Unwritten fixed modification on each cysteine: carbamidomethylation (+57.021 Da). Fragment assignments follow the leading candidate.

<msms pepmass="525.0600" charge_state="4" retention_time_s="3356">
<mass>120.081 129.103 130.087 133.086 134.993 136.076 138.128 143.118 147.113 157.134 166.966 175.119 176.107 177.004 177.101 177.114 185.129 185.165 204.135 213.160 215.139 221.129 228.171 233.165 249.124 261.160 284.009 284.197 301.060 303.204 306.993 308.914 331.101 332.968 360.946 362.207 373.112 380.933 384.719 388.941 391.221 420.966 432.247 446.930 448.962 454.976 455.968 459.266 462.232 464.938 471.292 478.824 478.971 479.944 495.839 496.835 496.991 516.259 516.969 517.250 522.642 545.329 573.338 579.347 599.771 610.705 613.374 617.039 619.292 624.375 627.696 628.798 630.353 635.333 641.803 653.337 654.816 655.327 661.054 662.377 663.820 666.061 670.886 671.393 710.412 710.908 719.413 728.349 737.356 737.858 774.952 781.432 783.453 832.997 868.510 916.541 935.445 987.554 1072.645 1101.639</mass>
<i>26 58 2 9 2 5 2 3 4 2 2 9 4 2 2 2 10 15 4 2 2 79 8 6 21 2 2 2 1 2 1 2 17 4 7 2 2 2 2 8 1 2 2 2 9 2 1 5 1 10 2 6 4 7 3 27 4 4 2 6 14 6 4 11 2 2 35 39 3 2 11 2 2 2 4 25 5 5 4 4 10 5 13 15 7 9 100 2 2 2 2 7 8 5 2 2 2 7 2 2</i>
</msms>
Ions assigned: immonium F 120.081, LA-28 internal 157.134, LA internal 185.129, y2-18 213.160, a2 221.129, VK internal 228.171, FL-28 internal 233.165, b2 249.124, FL internal 261.160, LAV internal 284.197, b3 362.207, y8^2+ 471.292, y13^3+ 479.944, y14^3+ 522.642, y16^3+ 579.347, y11^2+ 613.374, y17^3+ 617.039, PDGVQR internal 653.337, y12-17^2+ 662.377, y18^3+ 666.061, y12^2+ 670.886, y12^2+ isotope 671.393, y13-18^2+ 710.412, y13-17^2+ 710.908, y13^2+ 719.413, y14-17^2+ 774.952, y14^2+ 783.453, y15^2+ 832.997, y16^2+ 868.510, y17-17^2+ 916.541
Match: TFLAVKPDGVQRRLVGEIV - secure
Modified residues: none
Elemental formula: C95H161N27O26
Explained intensity: 56%
Source protein: Nucleoside diphosphate kinase 3 (NME3, Q13232)
Residues: 24-42
Residues the ladder does not order: G9-Q11, R12-V19

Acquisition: Sample: Homo sapiens. Peptides were fragmented with HCD.